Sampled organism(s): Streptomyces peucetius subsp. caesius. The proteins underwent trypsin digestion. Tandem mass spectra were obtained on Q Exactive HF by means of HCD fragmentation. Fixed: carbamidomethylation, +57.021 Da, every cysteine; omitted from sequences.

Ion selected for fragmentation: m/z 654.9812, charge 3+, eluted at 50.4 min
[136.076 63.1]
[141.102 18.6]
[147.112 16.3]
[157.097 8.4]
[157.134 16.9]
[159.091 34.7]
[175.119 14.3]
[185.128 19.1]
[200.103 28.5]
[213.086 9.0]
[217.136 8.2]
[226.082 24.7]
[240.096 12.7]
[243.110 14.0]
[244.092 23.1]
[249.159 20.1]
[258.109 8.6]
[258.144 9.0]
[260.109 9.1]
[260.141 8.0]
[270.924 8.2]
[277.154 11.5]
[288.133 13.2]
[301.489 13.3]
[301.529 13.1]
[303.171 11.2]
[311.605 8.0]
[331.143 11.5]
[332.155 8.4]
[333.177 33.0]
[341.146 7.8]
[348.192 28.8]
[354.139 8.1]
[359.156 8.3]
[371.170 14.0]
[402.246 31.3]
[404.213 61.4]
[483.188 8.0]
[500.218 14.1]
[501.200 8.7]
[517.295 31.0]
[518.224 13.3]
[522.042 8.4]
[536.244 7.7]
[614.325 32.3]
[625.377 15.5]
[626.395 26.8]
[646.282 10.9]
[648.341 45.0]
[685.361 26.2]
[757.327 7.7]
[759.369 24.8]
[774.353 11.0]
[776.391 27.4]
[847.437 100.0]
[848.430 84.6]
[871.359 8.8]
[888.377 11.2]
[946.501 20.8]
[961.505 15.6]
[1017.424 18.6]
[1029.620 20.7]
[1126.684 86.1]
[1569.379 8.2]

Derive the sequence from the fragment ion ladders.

The precursor m/z of 654.9812 at charge 3+ translates to a neutral mass of 1961.922 Da.

Reading from the C-terminal end, the y series starts at water plus a proton (19.018):
y1 147.112: +128.094 = K
y ion 333.177: +186.065 = maybe W, or A + D, or E + G; order not shown
y ion 404.213: +71.036 = A
y ion 517.295: +113.082 = L/I
y ion 648.341: +131.046 = M
y ion 776.391: +128.050 = Q
y ion 847.437: +71.046 = A
y ion 946.501: +99.064 = V
How far from the last y ion to MH+? 1016.43 = residues not identified by this step

b ladder from the N-terminus, baseline proton = 1.007:
b2 288.133: +287.126 = maybe M + R, or T + W; order not shown
b4 518.224: +230.091 = maybe E + T, or M + V; order not shown
b5 646.282: +128.058 = Q
b6 774.353: +128.071 = Q
b7 888.377: +114.024 = N
b8 1017.424: +129.047 = E

These singly charged ions give only part of the sequence: <287.126><230.091>QQNEVAQMLA<186.065>K. Leu and Ile weigh the same, so both are written L.

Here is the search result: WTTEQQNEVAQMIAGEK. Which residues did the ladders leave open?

WT accounts for the 287.126 gap (calc. 287.127).
TE accounts for the 230.091 gap (calc. 230.090).
GE accounts for the 186.065 gap (calc. 186.064).
Its calculated mass is 1961.915 Da, and the precursor gives 1961.922.

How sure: secure
Assigned peaks: 147.11 (y1) | 159.09 (immonium W) | 240.10 (internal-AGE-H2O) | 258.11 (internal-AGE) | 258.14 (y2-H2O) | 260.14 (a2) | 288.13 (b2) | 331.14 (internal-AQM) | 333.18 (y3) | 341.15 (internal-TEQ-H2O) | 359.16 (internal-TEQ) | 371.17 (b3-H2O) | 404.21 (y4) | 500.22 (b4-H2O) | 517.30 (y5) | 518.22 (b4) | 646.28 (b5) | 648.34 (y6) | 759.37 (y7-NH3) | 774.35 (b6) | 776.39 (y7) | 847.44 (y8) | 871.36 (b7-NH3) | 888.38 (b7) | 946.50 (y9) | 1017.42 (b8)